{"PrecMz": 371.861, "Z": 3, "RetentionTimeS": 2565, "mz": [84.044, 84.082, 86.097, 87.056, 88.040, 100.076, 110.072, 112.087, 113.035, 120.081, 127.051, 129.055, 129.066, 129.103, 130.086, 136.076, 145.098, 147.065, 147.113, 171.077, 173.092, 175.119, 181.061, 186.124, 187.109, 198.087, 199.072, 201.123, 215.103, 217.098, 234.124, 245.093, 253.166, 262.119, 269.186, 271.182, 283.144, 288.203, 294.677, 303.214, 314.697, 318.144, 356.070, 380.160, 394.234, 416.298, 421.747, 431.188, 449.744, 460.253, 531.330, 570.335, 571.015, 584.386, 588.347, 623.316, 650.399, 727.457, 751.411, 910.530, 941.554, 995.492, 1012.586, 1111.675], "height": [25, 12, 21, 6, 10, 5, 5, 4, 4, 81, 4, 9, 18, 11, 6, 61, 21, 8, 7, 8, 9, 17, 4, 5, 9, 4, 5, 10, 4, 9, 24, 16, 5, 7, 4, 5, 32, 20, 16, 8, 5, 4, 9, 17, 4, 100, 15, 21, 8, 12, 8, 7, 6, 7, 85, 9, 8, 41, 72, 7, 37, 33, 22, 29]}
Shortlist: {"TNFYGDLRK": "high"}
Formula: C50H76N14O15 | Bond coverage: 7 of 8 | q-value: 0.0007 | Observed mass: 1112.561 Da | Residues whose order the peaks leave open: T1-N2
Annotated peaks: immonium K-NH3 84.08; immonium L/I 86.10; immonium N 87.06; immonium D 88.04; immonium R-NH3 112.09; immonium F 120.08; y1-H2O 129.10; y1-NH3 130.09; immonium Y 136.08; y1 147.11; b2-H2O 198.09; b2-NH3 199.07; int. NF-CO 234.12; int. NF 262.12; y5++ 294.68; y2 303.21; y3 416.30; y7++ 449.74; y4 531.33; y5-H2O 570.34; y5 588.35; y6 751.41; y8-NH3 995.49

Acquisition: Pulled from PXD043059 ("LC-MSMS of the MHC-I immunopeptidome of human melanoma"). Organism: Homo sapiens. Sample conditions: extract: MHC class I immunoprecipitated peptides. There was no protease digestion in this experiment. Instrument used: orbitrap.